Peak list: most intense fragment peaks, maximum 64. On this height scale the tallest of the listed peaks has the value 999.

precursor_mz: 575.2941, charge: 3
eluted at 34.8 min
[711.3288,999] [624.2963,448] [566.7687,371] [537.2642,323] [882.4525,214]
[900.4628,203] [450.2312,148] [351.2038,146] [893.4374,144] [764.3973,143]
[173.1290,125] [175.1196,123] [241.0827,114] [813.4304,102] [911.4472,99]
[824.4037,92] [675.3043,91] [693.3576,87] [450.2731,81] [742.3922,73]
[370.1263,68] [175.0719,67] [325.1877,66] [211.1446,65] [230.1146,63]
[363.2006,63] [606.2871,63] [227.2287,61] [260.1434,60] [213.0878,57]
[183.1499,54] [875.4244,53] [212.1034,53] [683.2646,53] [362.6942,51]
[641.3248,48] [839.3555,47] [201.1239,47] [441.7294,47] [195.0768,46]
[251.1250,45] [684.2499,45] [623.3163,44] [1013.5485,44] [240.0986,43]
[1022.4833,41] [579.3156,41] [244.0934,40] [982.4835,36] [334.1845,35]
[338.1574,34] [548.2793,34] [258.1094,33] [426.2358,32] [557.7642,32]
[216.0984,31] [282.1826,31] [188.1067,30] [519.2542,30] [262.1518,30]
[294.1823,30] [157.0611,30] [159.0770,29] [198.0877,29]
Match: KMPLNTGASISSSSTSR
Estimated confidence: 99%
Theoretical neutral mass: 1722.8570 Da
Intensity explained: 67%
Bond coverage: 11 of 16
From protein: Eukaryotic translation initiation factor 3 subunit L (eif3l, Q7T2A5)
Organism: Danio rerio
Neutral mass: 1722.860 Da
Residues whose order the peaks leave open: K1-M2, P3-G7
Annotated peaks:
- y7, 711.3288
- y6, 624.2963
- y5, 537.2642
- b9-H2O, 882.4525
- b9, 900.4628
- y4, 450.2312
- y9-H2O, 893.4374
- SI-CO internal, 173.1290
- y1, 175.1196
- b8, 813.4304
- y9, 911.4472
- b7, 742.3922
- SS internal, 175.0719
- PLN internal, 325.1877
- PL internal, 211.1446
- TGA internal, 230.1146
- y3, 363.2006
- y6-H2O, 606.2871
- b2, 260.1434
- PL-CO internal, 183.1499
- TGA-H2O internal, 212.1034
- b7-H2O²⁺, 362.6942
- SI internal, 201.1239
- b9-H2O²⁺, 441.7294
- b10, 1013.5485
- y11-NH3, 1022.4833
- y10, 982.4835
- b6-H2O²⁺, 334.1845
- PLNT internal, 426.2358
- NT internal, 216.0984
- y5-H2O, 519.2542
- y2, 262.1518
- SS-H2O internal, 157.0611
- TG internal, 159.0770
- NT-H2O internal, 198.0877

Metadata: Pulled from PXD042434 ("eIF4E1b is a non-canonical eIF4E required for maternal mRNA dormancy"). Source organism: Danio rerio. Proteins were subjected to digestion with trypsin. Which fragmentation method? HCD.